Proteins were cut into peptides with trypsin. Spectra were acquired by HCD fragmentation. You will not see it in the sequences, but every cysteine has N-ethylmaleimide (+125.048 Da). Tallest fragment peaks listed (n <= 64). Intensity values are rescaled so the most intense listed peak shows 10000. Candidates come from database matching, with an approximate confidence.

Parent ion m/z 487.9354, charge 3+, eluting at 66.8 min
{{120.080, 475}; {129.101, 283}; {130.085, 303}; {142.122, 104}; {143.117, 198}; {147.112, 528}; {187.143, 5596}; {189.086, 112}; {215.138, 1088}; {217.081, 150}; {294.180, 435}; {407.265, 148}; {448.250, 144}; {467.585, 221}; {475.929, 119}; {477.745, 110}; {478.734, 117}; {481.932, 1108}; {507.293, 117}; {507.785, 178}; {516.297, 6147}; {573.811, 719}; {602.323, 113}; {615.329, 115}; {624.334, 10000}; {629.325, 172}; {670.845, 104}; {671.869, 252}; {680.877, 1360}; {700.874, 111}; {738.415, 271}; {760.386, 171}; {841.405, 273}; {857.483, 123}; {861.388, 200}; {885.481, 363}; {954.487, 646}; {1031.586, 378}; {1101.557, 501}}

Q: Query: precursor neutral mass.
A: Taking the proton mass 1.00728 off the m/z and then multiplying by 3 gives 1460.784 Da.

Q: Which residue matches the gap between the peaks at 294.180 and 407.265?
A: The residue mass of leucine or isoleucine (L/I) is 113.084, which matches the gap of 113.085.

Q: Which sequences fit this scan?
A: TLTDPLREELFK
Assignment confidence: 0.99
Lower-ranked matches: none close

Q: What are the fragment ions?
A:
imm F	120.080
y1-H2O+	129.101
y1-NH3+	130.085
y1+	147.112
a2+	187.143
int TD-CO	189.086
b2+	215.138
int TD	217.081
y2+	294.180
y3+	407.265
precursor-H2O+++	481.932
y8-H2O++	507.293
y8-NH3++	507.785
y8++	516.297
y9++	573.811
y10-H2O++	615.329
y10++	624.334
y11-H2O++	671.869
y11++	680.877
int PLREEL	738.415
y8+	1031.586

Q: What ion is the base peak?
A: Ion: y10++. m/z: 624.334. Corresponds to the last 10 residues (TDPLREELFK), charge 2+.

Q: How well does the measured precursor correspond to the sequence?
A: Calc. m/z 487.9364, error -2.1 ppm.

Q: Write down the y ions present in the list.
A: y1, y2, y3, y8, y9, y10 and y11.